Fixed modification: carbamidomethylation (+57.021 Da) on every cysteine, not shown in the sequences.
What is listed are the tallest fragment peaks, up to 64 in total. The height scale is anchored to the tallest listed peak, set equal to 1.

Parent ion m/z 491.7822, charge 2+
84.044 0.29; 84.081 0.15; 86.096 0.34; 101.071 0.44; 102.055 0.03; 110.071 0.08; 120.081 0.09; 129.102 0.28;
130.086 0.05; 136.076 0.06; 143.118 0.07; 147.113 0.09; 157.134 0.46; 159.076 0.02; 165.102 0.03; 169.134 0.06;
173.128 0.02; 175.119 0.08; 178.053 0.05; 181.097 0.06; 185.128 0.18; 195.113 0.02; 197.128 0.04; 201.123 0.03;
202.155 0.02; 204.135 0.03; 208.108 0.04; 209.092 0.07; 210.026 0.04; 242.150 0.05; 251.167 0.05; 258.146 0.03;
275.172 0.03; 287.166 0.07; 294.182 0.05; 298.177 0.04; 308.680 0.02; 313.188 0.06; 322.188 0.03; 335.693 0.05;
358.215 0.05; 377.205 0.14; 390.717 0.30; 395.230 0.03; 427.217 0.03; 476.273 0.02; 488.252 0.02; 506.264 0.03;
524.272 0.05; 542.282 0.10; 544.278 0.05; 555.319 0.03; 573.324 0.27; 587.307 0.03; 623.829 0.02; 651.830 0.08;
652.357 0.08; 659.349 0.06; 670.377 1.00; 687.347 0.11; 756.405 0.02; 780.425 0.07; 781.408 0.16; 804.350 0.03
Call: ALQPPVTEK
Reliability: almost certain, 99%
Mods: none
Chemical formula: C44H75N11O14
Mass error: +0.4 ppm
Matched intensity: 76%
Cleavages seen: 6 of 8
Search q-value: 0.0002
Protein match: Nuclear pore complex protein Nup214 (Nup214, Q80U93)
Location: 677-685
Fragment annotation:
y1: 147.113
y3: 377.205
y4: 476.273
y5: 573.324
y5²⁺: 287.166
y6: 670.377
y6²⁺: 335.693
b2: 185.128
b3: 313.188
y1-H2O: 129.102
y1-NH3: 130.086
y2-H2O: 258.146
y5-H2O: 555.319
y7-H2O: 780.425
y7-NH3: 781.408
y7-H2O²⁺: 390.717
a2: 157.134
internal-PV-CO: 169.134
internal-VT-CO: 173.128
internal-PP: 195.113
internal-PV: 197.128
internal-VT: 201.123
internal-LQ: 242.150
internal-PPV: 294.182
internal-PVT: 298.177
internal-PPVT: 395.230
internal-PVTE: 427.217
internal-PPVTE: 524.272
imm(E-H2O): 84.044
imm(K-NH3): 84.081
imm(L/I): 86.096
imm(Q): 101.071
imm(E): 102.055

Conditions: The biological material was derived from Mus musculus. The sample: material: keratinocytes; genotype: Cre-inducible TurboID-MAP3K1 transgenic. Proteins were digested with trypsin. Which instrument and fragmentation? Orbitrap Eclipse and HCD.